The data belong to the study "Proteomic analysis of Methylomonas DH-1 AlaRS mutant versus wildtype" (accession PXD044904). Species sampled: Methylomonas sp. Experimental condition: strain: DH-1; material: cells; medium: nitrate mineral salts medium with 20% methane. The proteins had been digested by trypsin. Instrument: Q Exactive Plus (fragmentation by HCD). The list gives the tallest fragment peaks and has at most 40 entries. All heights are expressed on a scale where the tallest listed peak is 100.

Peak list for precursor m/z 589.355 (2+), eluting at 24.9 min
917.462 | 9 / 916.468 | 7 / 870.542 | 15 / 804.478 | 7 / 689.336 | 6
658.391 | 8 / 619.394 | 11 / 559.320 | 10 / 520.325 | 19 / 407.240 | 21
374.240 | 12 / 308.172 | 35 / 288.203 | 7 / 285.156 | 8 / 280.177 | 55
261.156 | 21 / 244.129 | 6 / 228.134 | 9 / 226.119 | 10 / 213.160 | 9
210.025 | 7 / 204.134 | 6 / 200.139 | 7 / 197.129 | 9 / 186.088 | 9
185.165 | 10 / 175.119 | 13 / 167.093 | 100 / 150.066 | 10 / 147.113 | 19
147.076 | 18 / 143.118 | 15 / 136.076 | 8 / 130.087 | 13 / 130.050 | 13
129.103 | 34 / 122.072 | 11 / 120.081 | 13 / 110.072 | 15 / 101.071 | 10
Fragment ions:
147.113	y1+ +K
261.156	y2+ +N
374.240	y3+ +L
559.320	y5+ +GQ
658.391	y6+ +V
870.542	y8+ +VL
308.172	b2+ +[Carbamidomethyl]-HI
407.240	b3+ +V
520.325	b4+ +L
619.394	b5+ +V
804.478	b7+ +GQ
129.103	y1-H2O+
130.087	y1-NH3+
244.129	y2-NH3+
167.093	a1+
280.177	a2+
185.165	internal-IV-CO
186.088	internal-GQ
200.139	internal-LN-CO
213.160	internal-IV
228.134	internal-LN
285.156	internal-VGQ
101.071	immonium Q
110.072	immonium H
Possible sequences:
1. [Carbamidomethyl]-HIVLVGQLNK (confidence 40%)
2. H[Carbamidomethyl]IVLVGQLNK (confidence 25%)
Localization is not certain.
Precursor neutral mass: 1176.695 Da